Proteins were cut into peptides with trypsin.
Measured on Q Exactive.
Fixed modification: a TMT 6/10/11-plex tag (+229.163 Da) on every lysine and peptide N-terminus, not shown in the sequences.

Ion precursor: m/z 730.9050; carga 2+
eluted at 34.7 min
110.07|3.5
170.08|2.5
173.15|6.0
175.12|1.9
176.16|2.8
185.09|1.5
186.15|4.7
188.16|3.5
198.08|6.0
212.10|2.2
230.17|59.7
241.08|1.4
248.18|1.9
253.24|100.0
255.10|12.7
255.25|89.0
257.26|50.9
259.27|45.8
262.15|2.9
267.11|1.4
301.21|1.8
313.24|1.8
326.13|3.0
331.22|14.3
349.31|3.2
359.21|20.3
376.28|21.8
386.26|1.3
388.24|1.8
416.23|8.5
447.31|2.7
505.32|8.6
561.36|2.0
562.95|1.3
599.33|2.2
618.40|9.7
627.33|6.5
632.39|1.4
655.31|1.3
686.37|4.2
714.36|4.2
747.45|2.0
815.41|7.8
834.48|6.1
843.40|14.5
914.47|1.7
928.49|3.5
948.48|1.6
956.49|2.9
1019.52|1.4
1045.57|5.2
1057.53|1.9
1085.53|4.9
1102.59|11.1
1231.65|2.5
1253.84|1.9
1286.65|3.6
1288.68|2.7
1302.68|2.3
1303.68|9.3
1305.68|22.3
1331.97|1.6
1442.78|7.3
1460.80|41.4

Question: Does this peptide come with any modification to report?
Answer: The answer is no.

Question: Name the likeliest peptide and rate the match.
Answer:
#1 EGPNSELEK (prob. 99%)

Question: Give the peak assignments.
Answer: 230.17 [intact tag] | 1460.80 [p] | 376.28 [y1] | 359.21 [b1] | 843.40 [b6] | 331.22 [a1] | 1102.59 [y8] | 618.40 [y3] | 505.32 [y2] | 416.23 [b2] | 815.41 [a6] | 627.33 [b4] | 834.48 [y5] | 1045.57 [y7] | 1085.53 [b8] | 686.37 [a5] | 714.36 [b5] | 928.49 [a7] | 956.49 [b7] | 599.33 [a4] | 747.45 [y4] | 1057.53 [a8] | 388.24 [a2]

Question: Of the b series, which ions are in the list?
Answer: b1, b2, b4, b5, b6, b7 and b8.